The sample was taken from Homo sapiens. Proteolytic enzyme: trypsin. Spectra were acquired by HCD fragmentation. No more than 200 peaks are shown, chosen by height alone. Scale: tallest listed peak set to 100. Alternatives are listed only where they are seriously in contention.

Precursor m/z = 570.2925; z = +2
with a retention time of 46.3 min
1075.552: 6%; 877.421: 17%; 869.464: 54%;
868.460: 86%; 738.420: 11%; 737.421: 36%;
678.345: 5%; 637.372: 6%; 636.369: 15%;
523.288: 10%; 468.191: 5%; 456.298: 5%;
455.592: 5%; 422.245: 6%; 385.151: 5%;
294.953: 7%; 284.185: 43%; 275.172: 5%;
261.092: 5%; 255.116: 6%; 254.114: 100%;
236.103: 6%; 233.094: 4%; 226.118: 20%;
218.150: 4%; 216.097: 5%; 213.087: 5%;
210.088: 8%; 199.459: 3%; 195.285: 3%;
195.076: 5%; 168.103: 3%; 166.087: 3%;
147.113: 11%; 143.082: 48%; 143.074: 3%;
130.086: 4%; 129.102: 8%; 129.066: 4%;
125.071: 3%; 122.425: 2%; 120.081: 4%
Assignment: [+42.0106]-TQMTLTFQK (confidence 0.99)
PTMs: acetylation on the N-terminus | Molecular formula: C50H82N12O16S | Monoisotopic mass: 1138.5692 Da | Mass error: +1.1 ppm | Intensity explained: 62% | From protein: Dimethyladenosine transferase 1, mitochondrial (TFB1M, Q8WVM0) | Taxon: Homo sapiens | Precursor neutral mass: 1138.570 Da | Order not fixed by the main ion series: T1-Q2
Fragment ions: immonium F = 120.081, y1-H2O = 129.102, y1-NH3 = 130.086, y1 = 147.113, internal MT = 233.094, b2-H2O = 254.114, b2-H2O iso1 = 255.116, y2 = 275.172, b3-H2O = 385.151, y3 = 422.245, y4 = 523.288, y5 = 636.369, y5 iso1 = 637.372, y6 = 737.421, y6 iso1 = 738.420, y7 = 868.460, y7 iso1 = 869.464